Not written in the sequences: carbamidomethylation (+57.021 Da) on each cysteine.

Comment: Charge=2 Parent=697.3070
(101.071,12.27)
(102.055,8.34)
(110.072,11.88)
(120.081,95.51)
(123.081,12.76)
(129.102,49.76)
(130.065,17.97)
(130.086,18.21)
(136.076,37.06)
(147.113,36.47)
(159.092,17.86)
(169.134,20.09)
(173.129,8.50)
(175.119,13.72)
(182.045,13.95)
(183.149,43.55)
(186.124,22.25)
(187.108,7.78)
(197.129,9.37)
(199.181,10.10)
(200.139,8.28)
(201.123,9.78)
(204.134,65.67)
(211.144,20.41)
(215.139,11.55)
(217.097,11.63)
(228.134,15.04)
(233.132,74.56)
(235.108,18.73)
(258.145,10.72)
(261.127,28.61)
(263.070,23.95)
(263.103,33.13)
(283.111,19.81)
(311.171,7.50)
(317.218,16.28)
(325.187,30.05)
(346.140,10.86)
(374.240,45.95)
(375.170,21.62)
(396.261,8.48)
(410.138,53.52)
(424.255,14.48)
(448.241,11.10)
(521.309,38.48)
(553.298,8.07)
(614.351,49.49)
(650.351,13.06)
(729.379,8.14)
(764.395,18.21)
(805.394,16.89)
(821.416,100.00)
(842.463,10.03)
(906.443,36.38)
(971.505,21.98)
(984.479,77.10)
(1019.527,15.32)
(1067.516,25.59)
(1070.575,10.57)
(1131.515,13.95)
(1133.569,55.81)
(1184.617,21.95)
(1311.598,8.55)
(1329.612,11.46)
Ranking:
1) FDM[Oxidation]YGNEFGLGK	99%
Formula: C63H88N14O20S
Theoretical neutral mass: 1392.6020 Da
Mass error: -1.8 ppm
Share of listed intensity explained: 53%
Cleavages seen: 10 of 11
Ion assignments: 102.055 -> Imm-E; 120.081 -> Imm-F; 129.102 -> y1-18; 130.086 -> y1-17; 136.076 -> Imm-Y; 147.113 -> y1; 186.124 -> y2-18; 187.108 -> y2-17; 204.134 -> y2; 228.134 -> internal GLG; 235.108 -> a2; 263.070 -> internal DM[Oxidation]; 263.103 -> b2; 317.218 -> y3; 346.140 -> b3-64; 374.240 -> y4; 410.138 -> b3; 521.309 -> y5; 650.351 -> y6; 764.395 -> y7; 821.416 -> y8; 984.479 -> y9; 1067.516 -> y10-64; 1131.515 -> y10

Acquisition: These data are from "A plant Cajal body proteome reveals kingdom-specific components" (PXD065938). Species sampled: Nicotiana benthamiana. Sample conditions: material: leaf; extract: streptavidin-enriched biotinylated proteins; treatment: biotin labelling; method: Q Exactive HF, top7; pooled peak list. Cleaved with trypsin. The peak lists were processed by MaxQuant, which moves fragments of known charge to their 1+ m/z.